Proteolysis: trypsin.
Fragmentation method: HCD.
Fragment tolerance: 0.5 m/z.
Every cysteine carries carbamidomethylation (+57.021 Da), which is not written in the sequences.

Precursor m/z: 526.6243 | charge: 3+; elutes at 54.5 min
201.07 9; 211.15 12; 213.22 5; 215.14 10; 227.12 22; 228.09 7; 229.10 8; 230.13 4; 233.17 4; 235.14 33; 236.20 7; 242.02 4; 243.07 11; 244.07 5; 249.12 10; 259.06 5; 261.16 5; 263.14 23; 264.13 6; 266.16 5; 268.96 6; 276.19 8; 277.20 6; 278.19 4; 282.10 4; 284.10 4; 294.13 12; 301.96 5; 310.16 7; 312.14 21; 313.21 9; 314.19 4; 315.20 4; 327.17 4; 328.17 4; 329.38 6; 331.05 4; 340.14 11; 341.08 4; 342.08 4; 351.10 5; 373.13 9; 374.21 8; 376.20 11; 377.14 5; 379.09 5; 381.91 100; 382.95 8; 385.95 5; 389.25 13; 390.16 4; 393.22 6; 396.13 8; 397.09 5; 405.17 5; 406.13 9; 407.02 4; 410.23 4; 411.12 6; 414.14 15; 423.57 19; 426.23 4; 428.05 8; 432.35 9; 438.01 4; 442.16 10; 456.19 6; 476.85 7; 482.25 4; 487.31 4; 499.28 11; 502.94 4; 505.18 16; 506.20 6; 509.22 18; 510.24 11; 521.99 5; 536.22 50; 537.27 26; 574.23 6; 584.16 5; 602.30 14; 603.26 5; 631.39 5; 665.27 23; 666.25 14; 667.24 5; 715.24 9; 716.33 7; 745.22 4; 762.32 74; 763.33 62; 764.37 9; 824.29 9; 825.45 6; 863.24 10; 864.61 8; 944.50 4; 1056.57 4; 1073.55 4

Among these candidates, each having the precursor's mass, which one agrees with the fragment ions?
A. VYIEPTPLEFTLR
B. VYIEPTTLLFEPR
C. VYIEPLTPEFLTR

Selected: C, VYIEPLTPEFLTR.

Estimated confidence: high
Peak assignments:
m/z 276.19: y2+
m/z 389.25: y3+
m/z 536.22: y4+
m/z 665.27: y5+
m/z 762.32: y6+
m/z 381.91: y6++
m/z 432.35: y7++
m/z 1073.55: y9+
m/z 263.14: b2+
m/z 376.20: b3+
m/z 505.18: b4+
m/z 602.30: b5+
m/z 715.24: b6+
m/z 259.06: y2-NH3+
m/z 235.14: a2+
m/z 390.16: y3+ isotope
m/z 506.20: b4+ isotope
m/z 603.26: b5+ isotope